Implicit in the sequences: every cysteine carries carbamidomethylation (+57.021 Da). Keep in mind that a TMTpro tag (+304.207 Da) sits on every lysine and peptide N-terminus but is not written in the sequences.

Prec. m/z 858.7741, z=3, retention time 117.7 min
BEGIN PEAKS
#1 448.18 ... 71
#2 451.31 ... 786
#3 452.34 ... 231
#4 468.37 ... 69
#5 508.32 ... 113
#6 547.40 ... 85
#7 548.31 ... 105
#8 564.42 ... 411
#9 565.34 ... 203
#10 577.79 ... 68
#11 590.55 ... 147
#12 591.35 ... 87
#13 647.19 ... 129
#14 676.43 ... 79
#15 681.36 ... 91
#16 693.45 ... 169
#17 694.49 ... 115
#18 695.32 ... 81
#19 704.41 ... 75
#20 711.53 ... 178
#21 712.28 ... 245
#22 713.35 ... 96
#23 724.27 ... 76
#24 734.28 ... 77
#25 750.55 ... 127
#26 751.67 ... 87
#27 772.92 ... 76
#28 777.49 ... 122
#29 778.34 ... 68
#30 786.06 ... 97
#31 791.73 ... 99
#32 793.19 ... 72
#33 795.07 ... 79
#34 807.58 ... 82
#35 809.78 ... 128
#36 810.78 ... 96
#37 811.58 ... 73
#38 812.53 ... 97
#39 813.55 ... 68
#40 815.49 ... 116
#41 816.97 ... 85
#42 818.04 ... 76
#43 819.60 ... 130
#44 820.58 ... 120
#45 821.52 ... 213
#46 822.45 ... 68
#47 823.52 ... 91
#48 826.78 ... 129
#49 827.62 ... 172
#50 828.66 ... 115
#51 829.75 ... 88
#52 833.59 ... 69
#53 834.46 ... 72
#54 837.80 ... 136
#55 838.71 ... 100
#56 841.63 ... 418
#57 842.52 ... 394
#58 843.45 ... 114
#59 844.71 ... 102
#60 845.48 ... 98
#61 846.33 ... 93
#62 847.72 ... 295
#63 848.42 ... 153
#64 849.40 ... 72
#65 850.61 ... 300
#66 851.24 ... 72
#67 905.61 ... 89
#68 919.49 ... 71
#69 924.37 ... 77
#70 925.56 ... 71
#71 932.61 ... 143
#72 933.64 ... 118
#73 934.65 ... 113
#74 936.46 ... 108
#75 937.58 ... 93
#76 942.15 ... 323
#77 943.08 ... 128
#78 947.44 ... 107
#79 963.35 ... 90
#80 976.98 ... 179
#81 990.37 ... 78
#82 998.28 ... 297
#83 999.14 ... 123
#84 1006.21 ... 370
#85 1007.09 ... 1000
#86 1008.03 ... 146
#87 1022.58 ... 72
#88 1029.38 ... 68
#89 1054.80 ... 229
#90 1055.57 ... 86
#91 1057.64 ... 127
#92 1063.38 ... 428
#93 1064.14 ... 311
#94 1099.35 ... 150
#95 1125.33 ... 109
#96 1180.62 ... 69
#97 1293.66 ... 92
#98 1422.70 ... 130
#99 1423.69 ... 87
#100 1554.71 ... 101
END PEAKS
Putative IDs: {"ELEMENELEMSNQEIK": "very likely, 90%"}
Modified residues: only the fixed ones
Molecular formula: C96[13C]14H182N22[15N]4O39S2
Monoisotopic mass: 2573.2850 Da
Precursor mass error: +6.0 ppm
Share of listed intensity explained: 22%
Cleavages seen: 10 of 15
Protein match: Centriole and centriolar satellite protein OFD1 (OFD1, O75665)
Neutral mass: 2573.300 Da
Order not fixed by the main ion series: E1-M4, N6-L8
Ions assigned: 451.31 [y1] | 452.34 [y1 isotope] | 468.37 [y5++] | 547.40 [b2 or y2-NH3] | 564.42 [y2] | 565.34 [y2 isotope] | 647.19 [b8++] | 693.45 [y3] | 711.53 [b9++] | 807.58 [b4] | 821.52 [y4] | 822.45 [y4 isotope] | 932.61 [b13-H2O++] | 936.46 [b5] | 1006.21 [b14++] | 1022.58 [y6]

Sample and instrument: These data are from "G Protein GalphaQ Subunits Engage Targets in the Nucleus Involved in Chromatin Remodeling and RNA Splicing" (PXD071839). Species: Homo sapiens. Recorded for this sample: strain: HEK293A; material: cells; extract: streptavidin pulldown of biotinylated proteins; multiplexed conditions: Galphaq(Q209L)-TurboID, Galphaq(wild type)-TurboID, TurboID-CaaX control. Protein cleavage by trypsin. Data were collected with CID fragmentation on Orbitrap Fusion. Low-resolution MS/MS; allow 0.5 m/z on fragment masses.